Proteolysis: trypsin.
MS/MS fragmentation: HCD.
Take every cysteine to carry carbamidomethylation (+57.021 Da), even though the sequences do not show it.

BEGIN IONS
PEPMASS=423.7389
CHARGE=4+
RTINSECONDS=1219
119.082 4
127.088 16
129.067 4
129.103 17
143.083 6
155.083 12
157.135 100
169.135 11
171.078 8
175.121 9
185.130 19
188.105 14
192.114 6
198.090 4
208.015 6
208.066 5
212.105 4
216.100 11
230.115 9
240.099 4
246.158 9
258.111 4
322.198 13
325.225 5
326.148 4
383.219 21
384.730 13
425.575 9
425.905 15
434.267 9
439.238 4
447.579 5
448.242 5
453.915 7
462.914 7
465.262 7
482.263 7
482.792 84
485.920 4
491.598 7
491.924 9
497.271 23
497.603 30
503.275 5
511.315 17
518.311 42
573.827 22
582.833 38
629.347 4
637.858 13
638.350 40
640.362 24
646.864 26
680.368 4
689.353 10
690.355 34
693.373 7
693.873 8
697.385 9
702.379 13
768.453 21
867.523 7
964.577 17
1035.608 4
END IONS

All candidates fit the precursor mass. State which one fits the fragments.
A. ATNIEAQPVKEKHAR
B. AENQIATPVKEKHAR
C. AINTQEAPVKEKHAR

Answer C: AINTQEAPVKEKHAR. Matched b and y ions: 14 for A, 13 for B and 21 for C.

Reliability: very high, 99%
Peak assignments: 175.121 is y1, 246.158 is y2, 383.219 is y3, 192.114 is y3^2+, 511.315 is y4, 640.362 is y5, 768.453 is y6, 384.730 is y6^2+, 867.523 is y7, 434.267 is y7^2+, 964.577 is y8, 482.792 is y8^2+, 322.198 is y8^3+, 1035.608 is y9, 518.311 is y9^2+, 582.833 is y10^2+, 646.864 is y11^2+, 697.385 is y12^2+, 465.262 is y12^3+, 503.275 is y13^3+, 185.130 is b2, 573.827 is y10-H2O^2+, 637.858 is y11-H2O^2+, 638.350 is y11-NH3^2+, 157.135 is a2, 188.105 is internal-NT-CO, 198.090 is internal-NT-H2O, 212.105 is internal-TQ-H2O, 216.100 is internal-NT, 230.115 is internal-TQ, 240.099 is internal-QE-H2O, 258.111 is internal-QE, 325.225 is internal-PVK